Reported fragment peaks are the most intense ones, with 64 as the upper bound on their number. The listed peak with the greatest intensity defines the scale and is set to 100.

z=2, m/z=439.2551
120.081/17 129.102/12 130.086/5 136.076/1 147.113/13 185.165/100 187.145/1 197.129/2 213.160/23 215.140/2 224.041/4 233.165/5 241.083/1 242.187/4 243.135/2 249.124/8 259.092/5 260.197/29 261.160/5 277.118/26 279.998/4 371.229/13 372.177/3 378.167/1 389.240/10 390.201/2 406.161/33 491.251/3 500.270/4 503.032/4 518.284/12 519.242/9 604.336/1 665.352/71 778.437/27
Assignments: y1+ +K 147.113, y2+ +L 260.197, y3+ +E 389.240, y4+ +E 518.284, y5+ +F 665.352, y6+ +L 778.437, b2+ +VL 213.160, y1-H2O+ 129.102, y1-NH3+ 130.086, y2-H2O+ 242.187, y3-H2O+ 371.229, y4-H2O+ 500.270, a2+ 185.165, int EL-CO 215.140, int LF-CO 233.165, int EE-H2O 241.083, int EL 243.135, int FE-CO 249.124, int EE 259.092, int LF 261.160, int FE 277.118, int EEL 372.177, int LFE 390.201, int FEE 406.161, Imm-F 120.081
Putative peptide: VLFEELK (confidence 99%)
Mods: none
Elemental formula: C42H68N8O12
Monoisotopic mass: 876.4957 Da
Error: -0.0 ppm
Matched intensity: 93%
Cleavages seen: 6 of 6
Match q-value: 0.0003
Observed mass: 876.496 Da

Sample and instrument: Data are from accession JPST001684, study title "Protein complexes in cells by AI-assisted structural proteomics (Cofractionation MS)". Sampled organism(s): Bacillus subtilis subsp. subtilis str. 168. Sample conditions: strain: 168. The proteins were cleaved with trypsin. The mass spectrometer used for acquisition was Q Exactive.